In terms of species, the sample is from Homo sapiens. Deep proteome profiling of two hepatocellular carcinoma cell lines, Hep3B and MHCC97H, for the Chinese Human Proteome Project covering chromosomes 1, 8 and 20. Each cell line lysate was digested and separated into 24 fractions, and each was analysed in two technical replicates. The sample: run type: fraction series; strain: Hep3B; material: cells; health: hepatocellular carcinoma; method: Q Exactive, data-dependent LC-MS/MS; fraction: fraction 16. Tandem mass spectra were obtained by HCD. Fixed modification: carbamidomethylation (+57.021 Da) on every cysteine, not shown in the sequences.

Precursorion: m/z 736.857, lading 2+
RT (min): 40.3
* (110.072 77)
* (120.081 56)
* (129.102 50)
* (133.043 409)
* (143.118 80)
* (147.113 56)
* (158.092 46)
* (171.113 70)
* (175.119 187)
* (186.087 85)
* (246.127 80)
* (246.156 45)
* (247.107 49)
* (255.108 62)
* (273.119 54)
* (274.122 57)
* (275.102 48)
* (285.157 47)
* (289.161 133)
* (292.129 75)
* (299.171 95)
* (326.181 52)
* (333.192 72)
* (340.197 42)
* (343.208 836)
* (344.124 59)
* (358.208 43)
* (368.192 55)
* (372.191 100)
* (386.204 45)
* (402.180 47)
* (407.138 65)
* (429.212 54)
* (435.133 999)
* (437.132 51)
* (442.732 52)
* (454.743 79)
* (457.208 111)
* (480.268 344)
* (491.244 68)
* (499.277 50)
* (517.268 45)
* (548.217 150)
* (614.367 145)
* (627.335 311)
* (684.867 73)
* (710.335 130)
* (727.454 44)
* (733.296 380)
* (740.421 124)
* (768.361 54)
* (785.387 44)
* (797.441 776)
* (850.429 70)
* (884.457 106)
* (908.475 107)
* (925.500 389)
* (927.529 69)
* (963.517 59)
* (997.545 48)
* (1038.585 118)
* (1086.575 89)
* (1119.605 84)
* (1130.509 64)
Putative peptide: [Gln->pyro-Glu]-QYCLQGLFHPAR
Certainty: 0.99
PTMs: cyclisation to pyroglutamate on the N-terminus
Formula: C67H97N19O17S
Calculated mass: 1471.7031 Da
Matched intensity: 73%
Protein's organism: Homo sapiens
Measured neutral mass: 1471.699 Da
Order not shown by the fragments: Q1-Y2
Peak annotations: imm. H (110.072) | imm. F (120.081) | imm. C(cam) (133.043) | int GL-CO (143.118) | y(1)-NH3 (158.092) | int GL (171.113) | y(1) (175.119) | int QG (186.087) | int CL-CO (246.127) | y(2) (246.156) | a(2) (247.107) | int CL (274.122) | b(2) (275.102) | int LQG (299.171) | y(3)-NH3 (326.181) | y(3) (343.208) | int CLQ (402.180) | a(3) (407.138) | b(3) (435.133) | y(8)-NH3++ (454.743) | y(4) (480.268) | b(4) (548.217) | y(5) (627.335) | b(6) (733.296) | y(6) (740.421) | y(7) (797.441) | y(8)-NH3 (908.475) | y(8) (925.500) | y(9) (1038.585) | b(9) (1130.509)